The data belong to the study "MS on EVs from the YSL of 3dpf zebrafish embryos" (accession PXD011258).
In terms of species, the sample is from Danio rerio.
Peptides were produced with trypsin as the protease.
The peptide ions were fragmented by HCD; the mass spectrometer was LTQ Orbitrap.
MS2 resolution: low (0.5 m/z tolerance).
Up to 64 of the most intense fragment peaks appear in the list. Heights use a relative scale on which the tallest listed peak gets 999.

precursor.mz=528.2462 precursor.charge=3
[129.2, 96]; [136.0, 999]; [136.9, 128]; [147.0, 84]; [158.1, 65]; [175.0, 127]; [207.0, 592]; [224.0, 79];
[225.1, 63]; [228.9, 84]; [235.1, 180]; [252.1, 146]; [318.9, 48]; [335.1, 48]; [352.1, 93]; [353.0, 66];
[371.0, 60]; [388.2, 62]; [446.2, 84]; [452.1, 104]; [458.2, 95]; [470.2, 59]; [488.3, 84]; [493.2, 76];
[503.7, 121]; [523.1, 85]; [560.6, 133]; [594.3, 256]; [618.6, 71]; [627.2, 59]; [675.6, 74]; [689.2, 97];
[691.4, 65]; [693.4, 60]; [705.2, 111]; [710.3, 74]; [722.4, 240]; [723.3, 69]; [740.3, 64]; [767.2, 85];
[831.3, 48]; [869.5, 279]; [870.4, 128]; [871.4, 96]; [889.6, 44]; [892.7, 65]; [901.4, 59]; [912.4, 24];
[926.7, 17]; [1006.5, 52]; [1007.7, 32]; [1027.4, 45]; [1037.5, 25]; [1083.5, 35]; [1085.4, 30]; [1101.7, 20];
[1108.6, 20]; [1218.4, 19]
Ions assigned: 175.0: y1 +R; 493.2: y5; 594.3: y6 +T; 722.4: y7 +Q; 869.5: y8 +F; 1006.5: y9 +H; 503.7: y9++; 560.6: y10++ +N; 710.3: y13++ +ALD; 235.1: b2 +YA; 158.1: y1-NH3; 388.2: y4-H2O; 207.0: a2; 705.2: b13++ or y7-NH3; 136.0: imm(Y); 723.3: y7 isotope; 870.4: y8 isotope
Putative IDs:
* YALDNHFQTSSGSR (near certain)
Mods: none
Elemental formula: C67H99N21O24
Theoretical neutral mass: 1581.7172 Da
Error: -0.3 ppm
Intensity explained: 57%
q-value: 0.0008
Precursor neutral mass: 1581.717 Da